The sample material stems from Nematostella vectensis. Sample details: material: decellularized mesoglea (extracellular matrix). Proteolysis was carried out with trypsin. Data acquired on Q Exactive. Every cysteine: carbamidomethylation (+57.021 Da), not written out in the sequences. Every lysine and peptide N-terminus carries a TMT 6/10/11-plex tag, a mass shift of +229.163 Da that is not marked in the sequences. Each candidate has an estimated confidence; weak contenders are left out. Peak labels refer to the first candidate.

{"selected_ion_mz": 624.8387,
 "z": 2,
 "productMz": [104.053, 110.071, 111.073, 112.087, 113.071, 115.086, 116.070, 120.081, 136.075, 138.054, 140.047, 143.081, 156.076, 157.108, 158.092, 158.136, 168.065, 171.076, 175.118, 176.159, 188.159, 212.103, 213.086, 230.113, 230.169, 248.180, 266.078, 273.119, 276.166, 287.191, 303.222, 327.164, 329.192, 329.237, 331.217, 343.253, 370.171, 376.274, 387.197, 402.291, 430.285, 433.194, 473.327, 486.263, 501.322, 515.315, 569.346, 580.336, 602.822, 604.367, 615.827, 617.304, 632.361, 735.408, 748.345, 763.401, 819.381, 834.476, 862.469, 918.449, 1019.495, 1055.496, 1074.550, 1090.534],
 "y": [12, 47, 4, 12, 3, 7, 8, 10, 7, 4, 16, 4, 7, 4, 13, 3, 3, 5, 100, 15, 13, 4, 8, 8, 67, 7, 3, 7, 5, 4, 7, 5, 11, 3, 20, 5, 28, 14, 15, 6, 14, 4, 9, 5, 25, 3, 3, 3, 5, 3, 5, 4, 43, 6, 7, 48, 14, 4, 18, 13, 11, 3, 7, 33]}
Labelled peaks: y1 (175.118), y3 (387.197), y4 (486.263), y5 (617.304), y6 (748.345), y7 (819.381), y8 (918.449), b1 (331.217), b2 (430.285), b3 (501.322), b4 (632.361), b5 (763.401), b6 (862.469), b8 (1074.550), y1-H2O (157.108), y1-NH3 (158.092), y2-NH3 (273.119), y3-NH3 (370.171), a1 (303.222), a2 (402.291), a3 (473.327), a4 (604.367), a5 (735.408), a6 (834.476), p-H2O^2+ (615.827), int. PD (213.086), int. VAMM (433.194), imm(M) (104.053), imm(R-NH3) (112.087), whole tag (230.169)
Candidates, best first: {"TVAMMVPDR": "99%"}
Formula: C50[13C]4H94N13[15N]O15S2 | Precursor error: +4.8 ppm | Intensity explained: 65% | Precursor neutral mass: 1247.663 Da | Residues whose order the peaks leave open: P7-D8